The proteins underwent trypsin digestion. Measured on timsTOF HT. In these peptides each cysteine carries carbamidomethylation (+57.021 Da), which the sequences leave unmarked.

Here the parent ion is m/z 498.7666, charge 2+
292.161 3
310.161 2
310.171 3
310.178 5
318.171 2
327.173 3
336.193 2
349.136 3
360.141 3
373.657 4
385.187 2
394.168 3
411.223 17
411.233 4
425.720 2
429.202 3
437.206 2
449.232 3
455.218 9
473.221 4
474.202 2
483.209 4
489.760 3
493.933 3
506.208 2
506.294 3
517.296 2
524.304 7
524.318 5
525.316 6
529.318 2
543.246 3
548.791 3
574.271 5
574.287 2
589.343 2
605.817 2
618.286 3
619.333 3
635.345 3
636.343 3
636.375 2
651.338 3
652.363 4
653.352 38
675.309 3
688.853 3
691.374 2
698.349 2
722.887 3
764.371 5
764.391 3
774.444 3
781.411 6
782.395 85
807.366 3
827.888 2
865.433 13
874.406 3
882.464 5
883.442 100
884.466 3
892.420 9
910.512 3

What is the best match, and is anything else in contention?
* LTEQ[Deamidated]ITYK (0.98)

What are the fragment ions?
{"y2 +YK": 310.178, "y3 +T": 411.223, "y4 +I": 524.304, "y5 +Q[Deamidated]": 653.352, "y5^2": 327.173, "y6 +E": 782.395, "y7 +T": 883.442, "b4": 473.221, "y4-H2O": 506.294, "y5-H2O": 635.345, "y5-H2O^2": 318.171, "y6-H2O": 764.391, "y7-H2O": 865.433, "b4-H2O": 455.218, "p-H2O^2": 489.760, "internal TEQ[Deamidated]": 360.141}

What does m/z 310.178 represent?
It is y2 at m/z 310.178: the last 2 residues (YK), charge 1+.

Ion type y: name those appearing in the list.
y2, y3, y4, y5, y6 and y7.

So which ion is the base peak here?
m/z 883.442 is identified as y7, representing the last 7 residues (TEQITYK), charge 1+.